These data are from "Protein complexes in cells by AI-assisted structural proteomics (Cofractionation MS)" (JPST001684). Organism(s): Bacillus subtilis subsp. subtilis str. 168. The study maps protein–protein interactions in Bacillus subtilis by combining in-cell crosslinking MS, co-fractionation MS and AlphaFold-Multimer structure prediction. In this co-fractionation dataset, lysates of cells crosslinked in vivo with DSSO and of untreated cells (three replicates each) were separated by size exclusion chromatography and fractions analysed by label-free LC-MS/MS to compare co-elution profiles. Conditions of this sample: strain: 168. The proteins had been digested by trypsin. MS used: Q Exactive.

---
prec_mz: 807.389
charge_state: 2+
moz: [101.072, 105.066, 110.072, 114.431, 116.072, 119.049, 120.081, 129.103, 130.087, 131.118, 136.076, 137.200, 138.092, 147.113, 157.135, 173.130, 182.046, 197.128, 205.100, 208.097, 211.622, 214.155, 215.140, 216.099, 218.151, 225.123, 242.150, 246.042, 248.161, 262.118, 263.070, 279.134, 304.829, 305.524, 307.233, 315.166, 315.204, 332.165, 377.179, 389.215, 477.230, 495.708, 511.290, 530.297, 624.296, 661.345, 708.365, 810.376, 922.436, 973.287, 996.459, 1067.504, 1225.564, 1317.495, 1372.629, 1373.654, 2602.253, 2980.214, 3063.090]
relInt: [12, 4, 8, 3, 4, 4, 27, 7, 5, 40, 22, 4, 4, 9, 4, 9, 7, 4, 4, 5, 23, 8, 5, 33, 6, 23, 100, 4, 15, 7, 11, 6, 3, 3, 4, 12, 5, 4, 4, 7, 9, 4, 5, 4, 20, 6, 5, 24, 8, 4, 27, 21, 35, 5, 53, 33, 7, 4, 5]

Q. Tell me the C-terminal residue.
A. Lysine (K).

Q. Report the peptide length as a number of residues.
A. It contains 13 residues.

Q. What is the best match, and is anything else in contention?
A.
  IQFGTAWWFNDTK (secure)

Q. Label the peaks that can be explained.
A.
mz,ion
242.150,b2
1372.629,y11
1225.564,y10
120.081,imm F
996.459,y7
810.376,y6
225.123,b2-NH3
1067.504,y8
624.296,y5
248.161,y2
101.072,imm Q
477.230,y4
147.113,y1
214.155,a2
389.215,b3
129.103,y1-H2O
262.118,internal FN
130.087,y1-NH3
377.179,internal FGTA

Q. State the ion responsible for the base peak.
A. Peak m/z 242.150 -> b2: the first 2 residues (IQ), charge 1+.

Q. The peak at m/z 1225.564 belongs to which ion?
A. The peak at m/z 1225.564 is the ion y10, which here means the last 10 residues (GTAWWFNDTK), charge 1+.